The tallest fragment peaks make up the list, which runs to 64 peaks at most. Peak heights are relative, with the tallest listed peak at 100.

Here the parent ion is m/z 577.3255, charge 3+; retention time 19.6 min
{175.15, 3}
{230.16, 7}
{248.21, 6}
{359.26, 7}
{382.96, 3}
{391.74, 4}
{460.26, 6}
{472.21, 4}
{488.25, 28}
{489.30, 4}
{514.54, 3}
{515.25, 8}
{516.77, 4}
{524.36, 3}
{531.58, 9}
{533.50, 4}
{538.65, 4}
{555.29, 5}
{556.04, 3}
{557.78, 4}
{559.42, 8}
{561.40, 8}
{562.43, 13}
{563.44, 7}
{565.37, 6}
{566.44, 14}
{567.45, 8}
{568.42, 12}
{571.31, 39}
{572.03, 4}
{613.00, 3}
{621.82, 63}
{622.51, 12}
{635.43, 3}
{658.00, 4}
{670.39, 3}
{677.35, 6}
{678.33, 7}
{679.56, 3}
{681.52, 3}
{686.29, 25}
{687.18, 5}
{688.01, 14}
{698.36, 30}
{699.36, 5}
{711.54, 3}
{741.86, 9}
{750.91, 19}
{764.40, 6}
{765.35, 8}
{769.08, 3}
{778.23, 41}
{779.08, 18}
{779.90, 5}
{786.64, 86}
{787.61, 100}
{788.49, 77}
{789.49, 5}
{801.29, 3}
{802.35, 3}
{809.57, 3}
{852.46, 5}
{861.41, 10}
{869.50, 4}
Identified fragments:
175.15 y1 +R
869.50 y5
516.77 y6++ +Y
621.82 y8++ +PL
686.29 y9++ +E
359.26 b1 +(+229.16)-E
488.25 b2 +E
698.36 b4 +PL
861.41 b5 +Y
778.23 b9++
515.25 y2-NH3
764.40 y4-H2O
460.26 a2
571.31 p-H2O+++
489.30 b2 iso1
699.36 b4 iso1
Best candidate: (+229.16)-EEPLYSSYK(+229.16)R
Probability: 99%
Elemental formula: C73[13C]8H126N16[15N]2O23; Precursor mass error: +5.5 ppm; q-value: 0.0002; Source protein: Anoctamin-10 (Ano10, Q8BH79); Measured neutral mass: 1728.955 Da

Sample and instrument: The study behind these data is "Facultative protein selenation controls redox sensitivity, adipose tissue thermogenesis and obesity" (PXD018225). Sample source (organism): Mus musculus. The digesting enzyme was trypsin. Instrument: LTQ Orbitrap Velos, CID. Low-resolution MS/MS; allow 0.5 m/z on fragment masses.